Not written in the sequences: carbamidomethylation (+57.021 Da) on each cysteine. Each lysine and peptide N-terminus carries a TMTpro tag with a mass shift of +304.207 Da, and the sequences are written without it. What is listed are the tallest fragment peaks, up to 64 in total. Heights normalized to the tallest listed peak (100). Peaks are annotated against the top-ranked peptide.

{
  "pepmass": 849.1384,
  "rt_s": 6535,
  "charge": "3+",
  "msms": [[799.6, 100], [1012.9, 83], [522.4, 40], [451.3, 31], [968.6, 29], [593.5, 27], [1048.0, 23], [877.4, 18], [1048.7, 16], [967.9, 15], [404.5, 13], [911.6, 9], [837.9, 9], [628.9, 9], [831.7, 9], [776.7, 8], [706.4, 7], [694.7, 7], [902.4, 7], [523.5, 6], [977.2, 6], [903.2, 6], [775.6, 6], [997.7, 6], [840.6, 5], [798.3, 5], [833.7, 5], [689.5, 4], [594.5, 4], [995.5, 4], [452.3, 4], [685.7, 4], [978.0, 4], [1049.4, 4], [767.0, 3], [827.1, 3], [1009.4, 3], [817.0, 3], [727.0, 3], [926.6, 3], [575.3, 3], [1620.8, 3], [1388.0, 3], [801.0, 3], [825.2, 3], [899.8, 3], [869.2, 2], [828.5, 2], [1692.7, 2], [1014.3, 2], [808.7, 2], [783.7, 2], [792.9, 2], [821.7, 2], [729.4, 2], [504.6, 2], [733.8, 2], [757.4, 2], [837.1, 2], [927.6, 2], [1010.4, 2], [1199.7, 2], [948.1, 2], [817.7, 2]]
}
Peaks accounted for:
- 451.3: y1 +K
- 522.4: y2 +A
- 593.5: y3 +A
- 706.4: y4 +L
- 995.5: y7 +DSS
- 404.5: b1 +V
- 926.6: b6
- 628.9: b9++ +CLG
- 694.7: b10++ +M
- 833.7: b12++ +YD
- 877.4: b13++ +S
- 977.2: b15++ +SL
- 1012.9: b16++ +A
- 1048.0: b17++ +A
- 775.6: y5-H2O
- 767.0: b11-H2O++
- 911.6: b14-H2O++
- 967.9: b15-H2O++
- 452.3: y1 13C
- 523.5: y2 13C
- 594.5: y3 13C
- 927.6: b6 13C
Top hit: VPALIQCLGMYDSSLAAK
Est. probability: 0.99
Formula: C101[13C]14H191N23[15N]4O32S2
Calculated mass: 2544.3941 Da
Precursor error: -0.3 ppm
Matched intensity: 54%
Bonds covered: 11 of 17
Measured neutral mass: 2544.393 Da

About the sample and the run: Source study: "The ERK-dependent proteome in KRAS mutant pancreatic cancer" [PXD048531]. The specimen is from Homo sapiens. The study maps ERK-dependent protein and phosphosite changes in KRAS mutant pancreatic cancer cell lines treated with the selective ERK1/2 inhibitor SCH772984 or DMSO for 1 and 24 h. Each cell line forms one TMTpro 16-plex set (quadruplicates per condition and time), fractionated by high-pH reversed phase and analysed for global proteome and Fe-NTA/TiO2-enriched phosphoproteome. Urea lysis, reduction/alkylation, LysC/trypsin digestion, TMTpro 16-plex labelling, high-pH RP fractionation (24 proteome fractions; Fe-NTA then TiO2 phosphoenrichment), nanoLC C18 120 min on Orbitrap Fusion Lumos, SPS-MS3 for proteome, HCD MS2 for phosphoproteome. Conditions of this sample: material: cultured cells; health: pancreatic ductal adenocarcinoma (KRAS mutant); extract: total peptides (global proteome); multiplexed conditions: SCH772984 1 uM vs vehicle (DMSO), 1 h and 24 h; fraction: 8. Digestion was done with trypsin. How were the spectra acquired? On Orbitrap Fusion Lumos, using CID. Expect fragment mass errors of up to 0.5 m/z.